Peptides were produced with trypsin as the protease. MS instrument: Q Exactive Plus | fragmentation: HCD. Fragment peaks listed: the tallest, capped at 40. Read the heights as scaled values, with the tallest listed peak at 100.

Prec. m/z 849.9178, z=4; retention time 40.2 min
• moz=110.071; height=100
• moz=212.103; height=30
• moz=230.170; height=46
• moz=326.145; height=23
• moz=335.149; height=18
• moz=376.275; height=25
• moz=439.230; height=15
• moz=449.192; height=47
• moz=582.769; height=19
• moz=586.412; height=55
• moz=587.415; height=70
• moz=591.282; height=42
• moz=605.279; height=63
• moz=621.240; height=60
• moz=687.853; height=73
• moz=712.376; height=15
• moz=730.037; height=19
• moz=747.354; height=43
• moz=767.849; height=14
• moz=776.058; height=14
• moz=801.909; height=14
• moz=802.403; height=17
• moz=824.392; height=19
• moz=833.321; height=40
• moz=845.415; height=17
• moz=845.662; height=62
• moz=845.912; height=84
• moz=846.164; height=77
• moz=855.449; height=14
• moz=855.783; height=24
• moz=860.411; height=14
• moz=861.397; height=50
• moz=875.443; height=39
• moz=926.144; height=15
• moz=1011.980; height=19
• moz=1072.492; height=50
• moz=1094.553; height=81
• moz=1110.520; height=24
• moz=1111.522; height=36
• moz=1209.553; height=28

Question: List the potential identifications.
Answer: [+229.1629]-LC[+57.0215]EN[+0.9840]NPNHPNNIFIDAIK[+229.1629]PDGDNC[+57.0215]R, probability 0.95

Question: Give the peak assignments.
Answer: 335.149 -> y2 +C[+57.0215]R | 449.192 -> y3 +N | 621.240 -> y5 +GD | 833.321 -> y7 +PD | 687.853 -> y10^2 +AIK[+229.1629] | 801.909 -> y12^2 +ID | 875.443 -> y13^2 +F | 1094.553 -> y17^2 | 730.037 -> y17^3 | 747.354 -> b4 | 861.397 -> b5 +N | 1072.492 -> b7 +PN | 1209.553 -> b8 +H | 605.279 -> b8^2 | 767.849 -> b11^2 +PNN | 824.392 -> b12^2 +I | 1011.980 -> b15^2 +FID | 855.449 -> b18^3 +AIK[+229.1629] | 926.144 -> b20^3 +PD | 845.415 -> p-18^4 | 845.662 -> p-17^4 | 212.103 -> int(NP) | 326.145 -> int(NPN) | 439.230 -> int(PNNI) | 110.071 -> imm. H | 230.170 -> whole tag | 845.912 -> p-17^4 13C | 846.164 -> p-17^4 13C2 | 855.783 -> b18^3 13C

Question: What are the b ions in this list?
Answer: b4, b5, b7, b8, b11, b12, b15, b18 and b20.

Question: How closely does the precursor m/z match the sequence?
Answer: The m/z calculates to 849.9171, so the error is +0.8 ppm.